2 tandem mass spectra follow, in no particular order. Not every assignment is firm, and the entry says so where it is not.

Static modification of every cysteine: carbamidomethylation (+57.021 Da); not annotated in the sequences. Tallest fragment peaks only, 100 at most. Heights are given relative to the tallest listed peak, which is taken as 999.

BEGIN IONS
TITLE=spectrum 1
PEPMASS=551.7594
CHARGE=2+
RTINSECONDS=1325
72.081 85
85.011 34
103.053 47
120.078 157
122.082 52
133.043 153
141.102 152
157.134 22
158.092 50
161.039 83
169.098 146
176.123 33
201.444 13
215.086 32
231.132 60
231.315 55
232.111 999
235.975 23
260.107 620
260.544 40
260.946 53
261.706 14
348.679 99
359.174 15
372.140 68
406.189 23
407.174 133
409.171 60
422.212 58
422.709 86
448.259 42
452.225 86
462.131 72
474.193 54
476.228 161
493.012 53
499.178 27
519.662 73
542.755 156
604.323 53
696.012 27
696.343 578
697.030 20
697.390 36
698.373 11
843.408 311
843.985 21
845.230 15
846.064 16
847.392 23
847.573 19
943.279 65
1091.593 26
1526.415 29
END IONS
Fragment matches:
- 452.225: y3
- 696.343: y5
- 348.679: y5^2+
- 843.408: y6
- 422.212: y6^2+
- 260.107: b2
- 407.174: b3
- 158.092: y1-NH3
- 133.043: a1
- 232.111: a2
- 542.755: prec-H2O^2+
- 359.174: int(PFN)
- 72.081: V immonium
- 120.078: F immonium
What it could be:
* CVFPFNYR - likely, 75%

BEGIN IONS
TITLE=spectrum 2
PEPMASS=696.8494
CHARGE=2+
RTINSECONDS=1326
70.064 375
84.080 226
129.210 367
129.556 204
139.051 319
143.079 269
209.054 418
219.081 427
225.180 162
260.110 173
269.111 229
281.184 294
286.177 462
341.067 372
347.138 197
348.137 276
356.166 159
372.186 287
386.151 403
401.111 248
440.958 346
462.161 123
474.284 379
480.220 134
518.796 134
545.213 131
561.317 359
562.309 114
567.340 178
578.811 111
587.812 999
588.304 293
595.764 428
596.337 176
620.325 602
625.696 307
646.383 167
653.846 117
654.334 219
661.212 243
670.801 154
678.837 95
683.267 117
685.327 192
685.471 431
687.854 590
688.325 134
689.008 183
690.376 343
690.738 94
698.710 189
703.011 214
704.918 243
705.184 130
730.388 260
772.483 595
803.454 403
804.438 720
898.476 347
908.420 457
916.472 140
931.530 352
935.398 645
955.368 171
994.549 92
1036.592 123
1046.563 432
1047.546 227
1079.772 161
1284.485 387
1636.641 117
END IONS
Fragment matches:
- 474.284: y3
- 561.317: y4
- 803.454: y6
- 931.530: y7
- 1046.563: y8
- 587.812: y9^2+
- 219.081: b2
- 347.138: b3
- 462.161: b4
- 578.811: y9-H2O^2+
- 685.327: b6-H2O
- 687.854: prec-H2O^2+
- 688.325: prec-NH3^2+
- 372.186: int(QDK)
- 84.080: K-NH3 immonium
What it could be:
* SMQDKLESWLR - near certain, 99%
Monoisotopic mass: 1391.6867 Da
Error: -1.8 ppm
Explained intensity: 26%
Cleavages seen: 6 of 10

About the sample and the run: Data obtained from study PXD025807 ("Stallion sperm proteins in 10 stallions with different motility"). Sample origin: Equus caballus. Sample details: material: spermatozoa; method: reversed-phase UHPLC, positive ESI, Q-TOF, auto MS/MS, label-free. Enzyme: trypsin. The data were collected using CID fragmentation.